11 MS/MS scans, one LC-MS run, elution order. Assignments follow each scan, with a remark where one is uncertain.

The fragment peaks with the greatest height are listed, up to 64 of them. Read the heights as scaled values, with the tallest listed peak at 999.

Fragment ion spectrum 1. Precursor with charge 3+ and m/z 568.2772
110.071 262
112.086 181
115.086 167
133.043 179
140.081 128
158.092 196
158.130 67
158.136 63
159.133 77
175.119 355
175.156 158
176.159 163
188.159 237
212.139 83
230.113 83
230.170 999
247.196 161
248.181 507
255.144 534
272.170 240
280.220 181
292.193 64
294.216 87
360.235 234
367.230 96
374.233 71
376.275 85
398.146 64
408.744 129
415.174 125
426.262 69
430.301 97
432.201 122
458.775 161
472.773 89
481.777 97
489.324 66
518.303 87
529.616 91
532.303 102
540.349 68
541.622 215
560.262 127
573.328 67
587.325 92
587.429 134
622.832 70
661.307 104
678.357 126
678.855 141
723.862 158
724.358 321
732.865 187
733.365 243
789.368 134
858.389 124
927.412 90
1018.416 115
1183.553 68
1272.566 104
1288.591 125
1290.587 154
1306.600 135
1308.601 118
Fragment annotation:
y1+ 175.119
y2+ 272.170
y3+ 432.201
y4+ 560.262
y5+ 661.307
y6+ 789.368
b1+ 587.429
b1++ 294.216
b2++ 374.233
y1-NH3+ 158.092
y2-NH3+ 255.144
y3-NH3+ 415.174
y7-H3PO4+ 858.389
y8-H3PO4+ 1018.416
b3-H3PO4++ 408.744
b4-H3PO4++ 472.773
b6-H3PO4++ 587.325
imm. R-NH3 112.086
imm. C(cam) 133.043
cleaved tag 230.170
First choice: (+229.16)-K(+229.16)C(+57.02)S(+79.97)QTQC(+57.02)PR
Chance of being right: 99%
Explained intensity: 41% | Cleavages seen: 8 of 8 | Species: Homo sapiens

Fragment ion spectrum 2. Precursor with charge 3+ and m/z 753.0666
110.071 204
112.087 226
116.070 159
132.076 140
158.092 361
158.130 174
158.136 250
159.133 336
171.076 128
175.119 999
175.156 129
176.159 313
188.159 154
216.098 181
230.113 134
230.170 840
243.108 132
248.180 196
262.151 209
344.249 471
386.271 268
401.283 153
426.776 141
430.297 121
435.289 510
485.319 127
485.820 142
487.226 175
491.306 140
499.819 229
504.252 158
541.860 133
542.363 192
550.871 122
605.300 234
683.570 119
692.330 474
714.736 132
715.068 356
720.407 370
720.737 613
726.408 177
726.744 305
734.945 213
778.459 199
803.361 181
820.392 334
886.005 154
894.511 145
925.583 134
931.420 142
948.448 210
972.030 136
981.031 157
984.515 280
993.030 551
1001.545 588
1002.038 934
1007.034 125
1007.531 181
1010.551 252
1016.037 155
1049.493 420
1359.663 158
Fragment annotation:
y1+ 175.119
y2+ 262.151
y4+ 504.252
y5+ 605.300
y6+ 692.330
y7+ 820.392
y8+ 948.448
y9+ 1049.493
b1+ 386.271
y1-NH3+ 158.092
y4-NH3+ 487.226
y7-NH3+ 803.361
y8-NH3+ 931.420
y12-H3PO4+ 1359.663
b4-H3PO4++ 435.289
parent-H3PO4+++ 720.407
imm. R-NH3 112.087
cleaved tag 230.170
parent-H3PO4+++ M+1 720.737
First choice: (+229.16)-RK(+229.16)GS(+79.97)QITQQSTNQSR
Chance of being right: 99%
Explained intensity: 41% | Cleavages seen: 9 of 14 | Species: Homo sapiens

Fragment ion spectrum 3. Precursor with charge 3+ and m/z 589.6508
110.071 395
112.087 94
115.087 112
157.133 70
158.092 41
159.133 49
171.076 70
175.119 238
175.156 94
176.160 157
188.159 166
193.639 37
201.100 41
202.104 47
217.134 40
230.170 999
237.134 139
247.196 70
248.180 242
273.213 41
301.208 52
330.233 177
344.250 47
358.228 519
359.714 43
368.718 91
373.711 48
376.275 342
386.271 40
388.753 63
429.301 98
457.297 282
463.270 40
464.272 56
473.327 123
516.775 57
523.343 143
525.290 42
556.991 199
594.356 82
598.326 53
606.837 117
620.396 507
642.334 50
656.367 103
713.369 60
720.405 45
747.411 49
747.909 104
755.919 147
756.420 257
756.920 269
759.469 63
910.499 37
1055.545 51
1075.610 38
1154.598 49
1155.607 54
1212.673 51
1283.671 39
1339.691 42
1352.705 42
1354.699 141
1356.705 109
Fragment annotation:
y1+ 376.275
y2+ 523.343
y3+ 620.396
y4++ 388.753
b1+ 358.228
b2+ 457.297
b3+ 594.356
y4-NH3+ 759.469
y7-H3PO4+ 1075.610
y8-H3PO4+ 1212.673
y8-H3PO4++ 606.837
y9-H3PO4++ 656.367
b7-H3PO4++ 525.290
a1+ 330.233
a2+ 429.301
parent-H3PO4+++ 556.991
imm. H 110.071
imm. R-NH3 112.087
cleaved tag 230.170
First choice: (+229.16)-QVHS(+79.97)TERPFK(+229.16)
Chance of being right: 75%
Other contenders: (+229.16)-QVHST(+79.97)ERPFK(+229.16), 25%
The doubt is over which residue is modified.
Species: Homo sapiens

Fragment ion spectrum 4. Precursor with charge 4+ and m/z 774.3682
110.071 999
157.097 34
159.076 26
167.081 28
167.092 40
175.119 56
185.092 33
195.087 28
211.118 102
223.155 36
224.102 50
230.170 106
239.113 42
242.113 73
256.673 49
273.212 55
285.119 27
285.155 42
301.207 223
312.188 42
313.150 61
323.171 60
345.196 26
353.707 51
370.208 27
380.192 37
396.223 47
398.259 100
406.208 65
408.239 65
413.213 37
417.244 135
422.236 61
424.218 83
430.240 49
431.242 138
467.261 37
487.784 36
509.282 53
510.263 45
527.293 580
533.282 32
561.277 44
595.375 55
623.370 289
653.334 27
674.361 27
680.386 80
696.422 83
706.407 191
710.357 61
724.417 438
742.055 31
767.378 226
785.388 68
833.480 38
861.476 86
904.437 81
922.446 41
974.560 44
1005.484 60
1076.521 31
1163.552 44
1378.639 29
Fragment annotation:
y1+ 175.119
y4+ 430.240
y5+ 527.293
b1+ 301.207
b2+ 398.259
b4+ 623.370
b5+ 724.417
b6+ 861.476
b6++ 431.242
b7+ 974.560
b7++ 487.784
y4-NH3+ 413.213
y5-H2O+ 509.282
y5-NH3+ 510.263
y7-H3PO4+ 653.334
y8-H3PO4+ 710.357
y9-H3PO4+ 767.378
y10-H3PO4+ 904.437
y11-H3PO4+ 1005.484
y12-H3PO4+ 1076.521
y13-H3PO4+ 1163.552
y16-H3PO4+ 1378.639
b5-H2O+ 706.407
b6-H2O++ 422.236
a1+ 273.212
a4+ 595.375
a5+ 696.422
a6+ 833.480
int. PS-CO 157.097
int. AS 159.076
int. PS-H2O 167.081
int. HG-CO 167.092
int. PS 185.092
int. HG 195.087
int. TH-CO 211.118
int. PSG-H2O 224.102
int. TH 239.113
int. PSG 242.113
int. PSGA 313.150
int. PPQ 323.171
int. PPQT 424.218
int. PPQTH 561.277
int. PPQTHL 674.361
imm. H 110.071
cleaved tag 230.170
First choice: (+229.16)-APPQTHLPSGASSGTGSASATHGGGS(+79.97)PPGTR
Chance of being right: 95%
Other contenders: (+229.16)-APPQTHLPSGASSGTGSASAT(+79.97)HGGGSPPGTR, 5%
The doubt is over which residue is modified.
Explained intensity: 84% | Cleavages seen: 9 of 30 | Species: Homo sapiens

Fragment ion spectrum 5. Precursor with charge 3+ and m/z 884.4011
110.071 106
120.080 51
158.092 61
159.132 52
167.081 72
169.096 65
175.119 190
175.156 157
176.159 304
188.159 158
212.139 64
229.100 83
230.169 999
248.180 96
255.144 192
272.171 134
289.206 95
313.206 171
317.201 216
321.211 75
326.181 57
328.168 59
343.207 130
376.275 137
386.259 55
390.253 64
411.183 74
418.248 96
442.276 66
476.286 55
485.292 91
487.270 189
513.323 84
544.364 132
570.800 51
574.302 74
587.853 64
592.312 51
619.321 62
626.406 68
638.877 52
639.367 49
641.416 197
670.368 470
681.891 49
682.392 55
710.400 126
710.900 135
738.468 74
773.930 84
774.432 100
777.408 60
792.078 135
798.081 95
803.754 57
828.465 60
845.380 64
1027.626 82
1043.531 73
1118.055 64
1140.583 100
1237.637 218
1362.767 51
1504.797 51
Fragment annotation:
y1+ 175.119
y2+ 272.171
y3+ 343.207
y4+ 442.276
y6+ 670.368
y7+ 1027.626
y8++ 587.853
y10+ 1362.767
y10++ 681.891
b1+ 317.201
b2+ 418.248
b4+ 592.312
y1-NH3+ 158.092
y2-NH3+ 255.144
y3-NH3+ 326.181
b3-H2O+ 487.270
b4-H2O+ 574.302
a1+ 289.206
a2+ 390.253
int. PMV 328.168
imm. F 120.080
cleaved tag 230.169
y10++ M+1 682.392
First choice: (+229.16)-STSSS(+79.97)S(+79.97)DTM(+15.99)STFK(+229.16)PMVAPR
Chance of being right: 30%
Other contenders: (+229.16)-STSSSS(+79.97)DT(+79.97)M(+15.99)STFK(+229.16)PMVAPR, 25%; (+229.16)-STSSS(+79.97)SDT(+79.97)M(+15.99)STFK(+229.16)PMVAPR, 15%; (+229.16)-STS(+79.97)SSS(+79.97)DTM(+15.99)STFK(+229.16)PMVAPR, 5%; none of these, 25%
The doubt is over which residue is modified.

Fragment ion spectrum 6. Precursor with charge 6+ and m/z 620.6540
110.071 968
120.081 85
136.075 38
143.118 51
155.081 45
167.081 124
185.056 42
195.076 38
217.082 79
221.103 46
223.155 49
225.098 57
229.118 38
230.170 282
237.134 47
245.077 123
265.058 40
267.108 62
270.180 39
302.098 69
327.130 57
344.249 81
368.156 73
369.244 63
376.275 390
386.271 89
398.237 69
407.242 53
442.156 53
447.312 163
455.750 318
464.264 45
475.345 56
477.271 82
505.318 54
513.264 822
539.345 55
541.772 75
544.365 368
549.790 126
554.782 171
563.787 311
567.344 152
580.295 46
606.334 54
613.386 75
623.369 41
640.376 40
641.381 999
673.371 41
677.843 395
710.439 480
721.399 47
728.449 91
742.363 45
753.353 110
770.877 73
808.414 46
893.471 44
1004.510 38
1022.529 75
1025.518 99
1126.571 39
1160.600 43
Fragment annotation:
y1+ 376.275
y2+ 447.312
y3+ 544.365
y5+ 808.414
b1+ 386.271
b5++ 398.237
b6++ 455.750
b7+ 1025.518
b7++ 513.264
b8+ 1126.571
b8++ 563.787
b10++ 677.843
b11++ 742.363
b12++ 770.877
y4-H3PO4+ 613.386
y5-H3PO4+ 710.439
b3-NH3+ 567.344
b6-NH3+ 893.471
b8-H2O++ 554.782
int. DT 217.082
int. HS 225.098
int. LD 229.118
int. VH 237.134
int. DE 245.077
int. PS(+79.97) 265.058
int. EH 267.108
int. VGL 270.180
int. DEG 302.098
int. PND 327.130
int. TEH 368.156
int. GLVH 407.242
int. PNDD 442.156
imm. H 110.071
cleaved tag 230.170
First choice: (+229.16)-RPTPNDDTLDEGVGLVHSNIATEHIPS(+79.97)PAK(+229.16)
Chance of being right: 90%
Explained intensity: 69% | Cleavages seen: 12 of 29 | Species: Homo sapiens

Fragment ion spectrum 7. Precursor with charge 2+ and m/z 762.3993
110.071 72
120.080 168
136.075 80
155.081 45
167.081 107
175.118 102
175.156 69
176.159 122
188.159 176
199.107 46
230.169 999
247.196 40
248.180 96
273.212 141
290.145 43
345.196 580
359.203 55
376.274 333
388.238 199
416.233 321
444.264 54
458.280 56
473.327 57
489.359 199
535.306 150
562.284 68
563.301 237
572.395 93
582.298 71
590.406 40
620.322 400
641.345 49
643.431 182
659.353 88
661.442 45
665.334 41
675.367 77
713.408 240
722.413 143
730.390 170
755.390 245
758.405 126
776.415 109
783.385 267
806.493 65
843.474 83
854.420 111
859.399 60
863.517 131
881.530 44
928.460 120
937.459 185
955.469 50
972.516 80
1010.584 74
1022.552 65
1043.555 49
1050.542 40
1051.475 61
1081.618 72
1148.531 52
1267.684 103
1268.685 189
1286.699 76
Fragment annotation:
y1+ 376.274
y2+ 489.359
b1+ 345.196
b2+ 416.233
b3+ 563.301
b4+ 620.322
b5+ 783.385
b6+ 854.420
y3-H3PO4+ 572.395
y4-H3PO4+ 643.431
y5-H3PO4+ 806.493
y6-H3PO4+ 863.517
y7-H3PO4+ 1010.584
y8-H3PO4+ 1081.618
b7-H3PO4+ 937.459
b8-H3PO4+ 1050.542
a2+ 388.238
a3+ 535.306
a5+ 755.390
parent-H3PO4++ 713.408
imm. F 120.080
imm. Y 136.075
cleaved tag 230.169
First choice: (+229.16)-DAFGYAT(+79.97)LK(+229.16)
Chance of being right: 99%
Explained intensity: 62% | Cleavages seen: 8 of 8 | Species: Homo sapiens

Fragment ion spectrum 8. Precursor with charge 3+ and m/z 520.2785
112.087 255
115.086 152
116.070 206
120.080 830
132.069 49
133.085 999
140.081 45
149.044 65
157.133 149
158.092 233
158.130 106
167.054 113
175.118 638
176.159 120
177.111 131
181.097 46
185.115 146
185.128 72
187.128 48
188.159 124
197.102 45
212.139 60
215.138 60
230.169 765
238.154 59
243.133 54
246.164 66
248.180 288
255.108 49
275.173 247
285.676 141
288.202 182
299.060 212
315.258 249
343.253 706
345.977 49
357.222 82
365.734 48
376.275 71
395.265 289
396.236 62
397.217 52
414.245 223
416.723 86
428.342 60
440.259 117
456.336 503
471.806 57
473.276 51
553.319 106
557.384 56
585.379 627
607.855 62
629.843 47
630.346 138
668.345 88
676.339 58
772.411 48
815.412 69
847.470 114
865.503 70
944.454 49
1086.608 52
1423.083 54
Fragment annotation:
y1+ 175.118
y2+ 288.202
b1+ 343.253
b2+ 456.336
b3+ 585.379
b5+ 847.470
y1-NH3+ 158.092
y3-H3PO4+ 357.222
b7-H2O+ 1086.608
a1+ 315.258
a2+ 428.342
a3+ 557.384
imm. R-NH3 112.087
imm. F 120.080
cleaved tag 230.169
First choice: (+229.16)-LLEFDRTS(+79.97)IR
Chance of being right: 80%
Other contenders: (+229.16)-LLEFDRT(+79.97)SIR, 20%
The doubt is over which residue is modified.
Species: Homo sapiens

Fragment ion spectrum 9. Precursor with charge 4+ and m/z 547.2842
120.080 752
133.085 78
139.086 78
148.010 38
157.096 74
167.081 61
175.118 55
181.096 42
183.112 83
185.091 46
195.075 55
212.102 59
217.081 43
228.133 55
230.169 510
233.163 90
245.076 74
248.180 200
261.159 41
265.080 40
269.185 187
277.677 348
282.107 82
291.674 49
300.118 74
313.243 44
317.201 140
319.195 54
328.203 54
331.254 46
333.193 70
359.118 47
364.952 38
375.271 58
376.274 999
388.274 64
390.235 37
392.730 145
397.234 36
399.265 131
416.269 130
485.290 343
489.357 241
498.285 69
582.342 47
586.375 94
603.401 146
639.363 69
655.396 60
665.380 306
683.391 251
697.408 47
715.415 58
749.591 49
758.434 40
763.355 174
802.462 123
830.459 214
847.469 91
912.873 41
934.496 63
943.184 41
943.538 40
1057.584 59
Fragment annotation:
y1+ 376.274
y2+ 489.357
y3+ 603.401
y5+ 847.469
y6+ 934.496
b1+ 317.201
b2+ 416.269
y3-NH3+ 586.375
y4-NH3+ 715.415
b3-H3PO4+ 485.290
b4-H3PO4+ 582.342
b5-H3PO4+ 683.391
b5-H2O+ 763.355
b6-H3PO4+ 830.459
b7-H3PO4+ 943.538
b8-H3PO4+ 1057.584
a2+ 388.274
int. PS-CO 157.096
int. PS-H2O 167.081
int. PS 185.091
int. NP 212.102
int. DE-CO 217.081
int. LN 228.133
int. FL-CO 233.163
int. DE 245.076
int. FL 261.159
int. PSD-H2O 282.107
int. PSD 300.118
int. DEN 359.118
imm. F 120.080
cleaved tag 230.169
First choice: (+229.16)-SVS(+79.97)PTFLNPSDENLK(+229.16)
Chance of being right: 99%
Explained intensity: 65% | Cleavages seen: 7 of 14 | Species: Homo sapiens

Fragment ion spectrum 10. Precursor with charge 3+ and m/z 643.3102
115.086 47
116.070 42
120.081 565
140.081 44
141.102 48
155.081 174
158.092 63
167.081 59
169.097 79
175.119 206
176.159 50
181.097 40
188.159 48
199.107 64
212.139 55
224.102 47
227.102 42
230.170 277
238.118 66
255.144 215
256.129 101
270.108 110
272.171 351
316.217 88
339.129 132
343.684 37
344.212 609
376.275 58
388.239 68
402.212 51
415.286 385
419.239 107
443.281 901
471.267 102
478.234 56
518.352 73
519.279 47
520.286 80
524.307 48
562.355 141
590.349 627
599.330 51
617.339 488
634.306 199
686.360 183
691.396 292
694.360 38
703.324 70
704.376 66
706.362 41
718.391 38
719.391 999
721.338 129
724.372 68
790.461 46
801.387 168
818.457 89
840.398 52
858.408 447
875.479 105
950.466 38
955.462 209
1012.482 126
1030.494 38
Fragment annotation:
y1+ 175.119
y2+ 272.171
y3+ 419.239
y4+ 520.286
y5+ 617.339
b1+ 344.212
b2+ 443.281
b3+ 590.349
b4+ 719.391
b5+ 818.457
b6+ 875.479
y1-NH3+ 158.092
y2-NH3+ 255.144
y3-NH3+ 402.212
y5-H2O+ 599.330
y6-H3PO4+ 686.360
y6-H3PO4++ 343.684
y7-H3PO4+ 801.387
y8-H3PO4+ 858.408
y9-H3PO4+ 955.462
y9-H3PO4++ 478.234
y10-H3PO4+ 1012.482
a1+ 316.217
a2+ 415.286
a3+ 562.355
a4+ 691.396
a5+ 790.461
int. GP 155.081
int. PT-H2O 181.097
int. PT 199.107
int. PGD 270.108
imm. F 120.081
cleaved tag 230.170
First choice: (+229.16)-NVFEVGPGDS(+79.97)PTFPR
Chance of being right: 99%
Explained intensity: 80% | Cleavages seen: 11 of 14 | Species: Homo sapiens

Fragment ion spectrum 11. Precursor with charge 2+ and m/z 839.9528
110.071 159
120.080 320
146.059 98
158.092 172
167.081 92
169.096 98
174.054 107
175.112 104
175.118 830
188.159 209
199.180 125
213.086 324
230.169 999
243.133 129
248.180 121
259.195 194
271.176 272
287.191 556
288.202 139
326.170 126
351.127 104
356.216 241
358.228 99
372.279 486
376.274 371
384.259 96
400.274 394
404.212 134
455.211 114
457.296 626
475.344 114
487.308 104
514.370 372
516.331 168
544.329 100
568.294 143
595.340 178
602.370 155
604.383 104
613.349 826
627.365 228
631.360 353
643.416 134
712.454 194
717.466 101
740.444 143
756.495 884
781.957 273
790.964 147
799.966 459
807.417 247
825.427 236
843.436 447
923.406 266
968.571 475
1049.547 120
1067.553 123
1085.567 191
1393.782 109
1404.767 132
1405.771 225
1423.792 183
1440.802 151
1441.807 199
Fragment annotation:
y1+ 175.118
y2+ 288.202
y4+ 514.370
y5+ 643.416
y6+ 756.495
y8+ 968.571
y9++ 568.294
b1+ 287.191
b2+ 400.274
b3+ 457.296
b4+ 544.329
b7+ 923.406
y1-NH3+ 158.092
y2-NH3+ 271.176
y3-NH3+ 384.259
b5-H3PO4+ 613.349
b7-H3PO4+ 825.427
b9-H3PO4+ 1067.553
a1+ 259.195
a2+ 372.279
a4+ 516.331
parent-H3PO4++ 790.964
int. PD 213.086
int. LE 243.133
int. PDL 326.170
int. LEL 356.216
int. PDLE 455.211
cleaved tag 230.169
First choice: (+229.16)-GLGSS(+79.97)PDLELLLR
Chance of being right: 99%
Explained intensity: 59% | Cleavages seen: 10 of 12 | Species: Homo sapiens

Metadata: The sample was prepared from Homo sapiens. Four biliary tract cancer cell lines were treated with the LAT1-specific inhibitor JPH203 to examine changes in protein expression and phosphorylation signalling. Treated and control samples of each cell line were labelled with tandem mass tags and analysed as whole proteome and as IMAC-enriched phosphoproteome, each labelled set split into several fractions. Sample details: strain: KKU-100; material: biliary tract cancer cells; extract: IMAC phosphopeptide enrichment. Enzymatic digestion was performed using trypsin. Acquired on Q Exactive.